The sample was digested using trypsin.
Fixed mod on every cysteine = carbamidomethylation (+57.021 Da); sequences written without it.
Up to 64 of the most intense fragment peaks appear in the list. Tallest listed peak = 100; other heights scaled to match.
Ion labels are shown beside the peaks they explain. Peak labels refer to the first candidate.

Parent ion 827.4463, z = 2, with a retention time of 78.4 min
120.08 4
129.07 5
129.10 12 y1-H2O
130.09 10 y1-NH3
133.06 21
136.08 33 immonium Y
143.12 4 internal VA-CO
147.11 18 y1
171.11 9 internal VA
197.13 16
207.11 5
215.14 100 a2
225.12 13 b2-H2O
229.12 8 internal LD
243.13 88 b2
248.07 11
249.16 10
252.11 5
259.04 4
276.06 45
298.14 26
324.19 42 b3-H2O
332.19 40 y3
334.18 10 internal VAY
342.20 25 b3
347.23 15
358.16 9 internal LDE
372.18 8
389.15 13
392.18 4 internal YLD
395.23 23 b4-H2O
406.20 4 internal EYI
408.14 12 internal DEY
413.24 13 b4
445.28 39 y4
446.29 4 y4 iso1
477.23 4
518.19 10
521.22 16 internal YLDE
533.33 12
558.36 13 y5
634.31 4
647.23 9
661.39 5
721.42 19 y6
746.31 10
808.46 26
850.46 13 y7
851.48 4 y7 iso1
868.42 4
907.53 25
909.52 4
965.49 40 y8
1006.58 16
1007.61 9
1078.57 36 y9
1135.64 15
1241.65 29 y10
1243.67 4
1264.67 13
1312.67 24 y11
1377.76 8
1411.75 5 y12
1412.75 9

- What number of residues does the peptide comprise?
  The peptide is 14 residues long.

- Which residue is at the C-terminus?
  K = lysine.

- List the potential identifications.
  EIVAYLDEYIIGQK - 90%

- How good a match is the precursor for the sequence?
  Theoretical m/z = 827.4403, thus error = +7.2 ppm.

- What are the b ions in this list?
  b2, b3 and b4.

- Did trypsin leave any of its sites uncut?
  No site was missed.